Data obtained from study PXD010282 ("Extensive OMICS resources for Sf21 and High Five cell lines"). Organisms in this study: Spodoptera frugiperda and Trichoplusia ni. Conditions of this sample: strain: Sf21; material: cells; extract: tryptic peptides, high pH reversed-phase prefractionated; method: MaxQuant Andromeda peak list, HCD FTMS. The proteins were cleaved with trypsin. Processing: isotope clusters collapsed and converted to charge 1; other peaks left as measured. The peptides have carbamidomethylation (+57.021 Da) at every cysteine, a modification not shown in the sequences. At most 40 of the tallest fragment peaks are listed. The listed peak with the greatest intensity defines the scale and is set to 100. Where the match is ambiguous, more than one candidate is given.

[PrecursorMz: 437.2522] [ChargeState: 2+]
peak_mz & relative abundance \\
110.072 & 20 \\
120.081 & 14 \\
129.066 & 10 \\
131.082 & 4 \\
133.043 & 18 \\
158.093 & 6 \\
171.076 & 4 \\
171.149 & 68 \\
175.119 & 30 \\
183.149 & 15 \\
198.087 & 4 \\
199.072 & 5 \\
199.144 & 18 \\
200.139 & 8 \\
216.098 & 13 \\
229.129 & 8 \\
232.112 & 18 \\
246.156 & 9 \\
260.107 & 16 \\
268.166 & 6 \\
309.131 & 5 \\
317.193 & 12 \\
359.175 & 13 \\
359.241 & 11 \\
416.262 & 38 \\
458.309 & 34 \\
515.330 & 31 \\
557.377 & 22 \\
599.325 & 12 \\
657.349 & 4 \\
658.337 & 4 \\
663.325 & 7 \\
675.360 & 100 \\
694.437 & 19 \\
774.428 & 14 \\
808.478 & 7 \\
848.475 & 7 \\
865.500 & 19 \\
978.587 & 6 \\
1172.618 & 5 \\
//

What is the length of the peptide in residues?
A total of 8 residues.

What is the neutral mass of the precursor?
First m/z − 1.00728, then × 2: 872.490 Da.

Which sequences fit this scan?
VVCVVAAR, 0.99

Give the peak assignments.
133.043 is immonium C(cam); 158.093 is y(1)-NH3+; 171.149 is a(2)+; 175.119 is y(1)+; 199.144 is b(2)+; 229.129 is y(2)-NH3+; 232.112 is internal-VC-CO; 246.156 is y(2)+; 260.107 is internal-VC; 317.193 is y(3)+; 359.175 is b(3)+; 416.262 is y(4)+; 515.330 is y(5)+; 658.337 is y(6)-NH3+; 675.360 is y(6)+; 774.428 is y(7)+

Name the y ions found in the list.
y1, y2, y3, y4, y5, y6 and y7.